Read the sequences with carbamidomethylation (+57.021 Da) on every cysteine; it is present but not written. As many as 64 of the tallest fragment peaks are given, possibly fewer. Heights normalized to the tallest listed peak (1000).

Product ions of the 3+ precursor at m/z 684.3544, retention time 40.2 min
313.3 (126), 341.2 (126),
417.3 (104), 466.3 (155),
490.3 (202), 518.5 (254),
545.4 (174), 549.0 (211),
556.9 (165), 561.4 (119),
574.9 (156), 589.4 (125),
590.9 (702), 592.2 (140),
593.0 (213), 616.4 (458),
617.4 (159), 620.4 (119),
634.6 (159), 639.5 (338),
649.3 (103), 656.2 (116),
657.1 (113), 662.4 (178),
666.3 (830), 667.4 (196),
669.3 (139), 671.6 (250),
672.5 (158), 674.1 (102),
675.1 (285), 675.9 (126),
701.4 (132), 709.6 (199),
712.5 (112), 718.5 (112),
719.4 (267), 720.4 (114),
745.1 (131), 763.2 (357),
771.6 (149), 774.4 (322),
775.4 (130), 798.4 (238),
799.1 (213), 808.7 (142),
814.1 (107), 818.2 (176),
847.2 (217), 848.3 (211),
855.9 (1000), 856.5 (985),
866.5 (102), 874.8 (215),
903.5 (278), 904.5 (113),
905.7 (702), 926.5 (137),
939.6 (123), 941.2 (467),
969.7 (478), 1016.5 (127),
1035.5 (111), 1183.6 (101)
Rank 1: LGAVDATAHAQIESAAQLER [firm, 99%]
Chemical formula: C86H143N27O31; Calculated monoisotopic mass: 2050.0443 Da; Precursor mass error: -1.4 ppm; Matched intensity: 46%; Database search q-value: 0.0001; Protein match: Ankyrin repeat domain-containing protein 54 (CHLRE_16g682450v5, A0A2K3CUY8); Taxon: Chlamydomonas reinhardtii
Fragment matches: 855.9 -> y16++, 905.7 -> y17++, 969.7 -> y19++, 941.2 -> y18++, 616.4 -> y5+, 763.2 -> y14++, 639.5 -> b13++, 774.4 -> y7+, 903.5 -> y8+, 518.5 -> b11++, 798.4 -> y15++, 874.8 -> b18++, 709.6 -> b15-H2O++, 818.2 -> b17++, 545.4 -> y4+, 617.4 -> y5+ isotope, 574.9 -> b12++, 775.4 -> y7+ isotope, 1016.5 -> y9+, 341.2 -> b4+, 904.5 -> y8+ isotope, 718.5 -> b15++, 712.5 -> y13++, 1035.5 -> b11+, 417.3 -> y3+

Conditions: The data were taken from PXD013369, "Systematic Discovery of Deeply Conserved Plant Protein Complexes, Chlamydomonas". Species: Chlamydomonas reinhardtii. The sample: run type: fraction series; material: whole cells; fraction: 50. Protein cleavage by trypsin. Fragmented by CID. Expect fragment mass errors of up to 0.5 m/z.